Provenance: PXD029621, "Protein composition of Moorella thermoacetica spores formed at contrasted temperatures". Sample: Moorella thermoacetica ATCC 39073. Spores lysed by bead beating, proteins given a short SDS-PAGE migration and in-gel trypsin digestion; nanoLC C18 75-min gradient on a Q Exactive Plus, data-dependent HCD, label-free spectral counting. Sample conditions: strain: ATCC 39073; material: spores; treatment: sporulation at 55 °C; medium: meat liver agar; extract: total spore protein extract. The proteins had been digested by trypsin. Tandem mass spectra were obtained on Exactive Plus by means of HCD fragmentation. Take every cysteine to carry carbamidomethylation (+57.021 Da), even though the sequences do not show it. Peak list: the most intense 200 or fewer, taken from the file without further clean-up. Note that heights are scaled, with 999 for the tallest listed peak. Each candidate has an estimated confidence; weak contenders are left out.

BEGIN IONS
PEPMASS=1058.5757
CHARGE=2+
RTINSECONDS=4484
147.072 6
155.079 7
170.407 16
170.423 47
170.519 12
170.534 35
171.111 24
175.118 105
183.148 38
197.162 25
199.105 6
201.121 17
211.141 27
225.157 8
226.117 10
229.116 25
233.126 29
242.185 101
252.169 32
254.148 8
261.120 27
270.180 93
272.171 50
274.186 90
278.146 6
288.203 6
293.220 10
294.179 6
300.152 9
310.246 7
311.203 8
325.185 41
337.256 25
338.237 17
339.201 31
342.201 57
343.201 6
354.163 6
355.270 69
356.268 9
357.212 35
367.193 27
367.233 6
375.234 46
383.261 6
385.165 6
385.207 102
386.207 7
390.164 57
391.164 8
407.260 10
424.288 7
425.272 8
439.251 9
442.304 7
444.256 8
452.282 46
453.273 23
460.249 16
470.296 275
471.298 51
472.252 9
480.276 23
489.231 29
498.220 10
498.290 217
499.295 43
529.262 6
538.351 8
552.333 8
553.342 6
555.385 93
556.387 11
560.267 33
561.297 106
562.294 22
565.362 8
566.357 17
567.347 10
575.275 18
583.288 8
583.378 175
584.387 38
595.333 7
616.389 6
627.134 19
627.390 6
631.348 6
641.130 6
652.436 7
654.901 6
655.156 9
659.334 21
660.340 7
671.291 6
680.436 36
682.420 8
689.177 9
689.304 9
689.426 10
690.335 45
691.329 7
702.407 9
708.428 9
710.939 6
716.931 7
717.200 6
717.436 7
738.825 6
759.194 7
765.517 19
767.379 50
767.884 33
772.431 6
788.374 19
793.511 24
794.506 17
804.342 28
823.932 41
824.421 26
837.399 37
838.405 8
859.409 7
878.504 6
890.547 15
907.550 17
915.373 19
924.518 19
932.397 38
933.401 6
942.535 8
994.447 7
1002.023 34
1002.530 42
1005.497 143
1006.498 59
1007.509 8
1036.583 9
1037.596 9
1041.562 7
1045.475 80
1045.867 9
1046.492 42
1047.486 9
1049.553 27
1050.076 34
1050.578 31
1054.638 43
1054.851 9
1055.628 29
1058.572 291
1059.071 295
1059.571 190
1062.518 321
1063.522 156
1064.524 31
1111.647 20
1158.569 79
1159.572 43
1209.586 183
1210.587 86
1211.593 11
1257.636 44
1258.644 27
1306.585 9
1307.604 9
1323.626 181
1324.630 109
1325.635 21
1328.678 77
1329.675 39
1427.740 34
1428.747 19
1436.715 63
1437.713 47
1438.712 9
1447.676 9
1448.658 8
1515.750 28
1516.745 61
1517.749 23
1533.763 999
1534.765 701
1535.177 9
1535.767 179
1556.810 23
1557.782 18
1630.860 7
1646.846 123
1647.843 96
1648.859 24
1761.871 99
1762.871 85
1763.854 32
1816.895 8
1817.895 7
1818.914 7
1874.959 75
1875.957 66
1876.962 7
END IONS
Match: IKLDLPINFGPAFEGESIR, very high, 99%
Molecular formula: C98H154N24O28
Theoretical neutral mass: 2115.1364 Da
Mass error: +0.2 ppm
Share of listed intensity explained: 72%
Bonds covered: 16 of 18
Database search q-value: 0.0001
Measured neutral mass: 2115.137 Da
Fragment matches: 175.118 = y1 +R, 288.203 = y2 +I, 375.234 = y3 +S, 561.297 = y5 +GE, 690.335 = y6 +E, 837.399 = y7 +F, 1005.497 = y9 +PA, 1062.518 = y10 +G, 1209.586 = y11 +F, 1323.626 = y12 +N, 1436.715 = y13 +I, 1533.763 = y14 +P, 767.379 = y14^2+, 1646.846 = y15 +L, 823.932 = y15^2+, 1761.871 = y16 +D, 1874.959 = y17 +L, 1002.023 = y18^2+ +K, 242.185 = b2 +IK, 355.270 = b3 +L, 470.296 = b4 +D, 583.378 = b5 +L, 680.436 = b6 +P, 793.511 = b7 +I, 907.550 = b8 +N, 1111.647 = b10 +FG, 1515.750 = y14-H2O, 1516.745 = y14-NH3, 225.157 = b2-NH3, 337.256 = b3-H2O, 452.282 = b4-H2O, 453.273 = b4-NH3, 566.357 = b5-NH3, 442.304 = a4, 555.385 = a5, 652.436 = a6, 765.517 = a7, 1058.572 = precursor^2+, 155.079 = internal-GP, 183.148 = internal-LP-CO, 201.121 = internal-SI, 211.141 = internal-LP, 226.117 = internal-GPA, 229.116 = internal-LD, 325.185 = internal-PIN, 342.201 = internal-LDL, 357.212 = internal-KLD, 439.251 = internal-LDLP, 472.252 = internal-PINF, 343.201 = internal-LDL isotope, 471.298 = b4 isotope, 556.387 = a5 isotope, 584.387 = b5 isotope, 767.884 = y14^2+ isotope, 838.405 = y7 isotope, 1002.530 = y18^2+ isotope, 1006.498 = y9 isotope, 1007.509 = y9 2nd isotope, 1059.071 = precursor^2+ isotope, 1059.571 = precursor^2+ 2nd isotope, 1063.522 = y10 isotope, 1064.524 = y10 2nd isotope, 1210.587 = y11 isotope, 1211.593 = y11 2nd isotope, 1324.630 = y12 isotope, 1325.635 = y12 2nd isotope, 1437.713 = y13 isotope, 1438.712 = y13 2nd isotope, 1517.749 = y14-NH3 isotope, 1534.765 = y14 isotope, 1535.767 = y14 2nd isotope, 1647.843 = y15 isotope, 1648.859 = y15 2nd isotope, 1762.871 = y16 isotope, 1875.957 = y17 isotope, 1876.962 = y17 2nd isotope
Probably mixed in: GLEPYEVAVLLQNDDADVR (2+), giving 171.111 = b2, 274.186 = y2, 300.152 = b3, 460.249 = y4, 560.267 = b5, 575.275 = y5, 788.374 = b7, 804.342 = y7, 932.397 = y8, 1158.569 = y10, 1257.636 = y11, 1328.678 = y12, 1427.740 = y13, 1816.895 = y16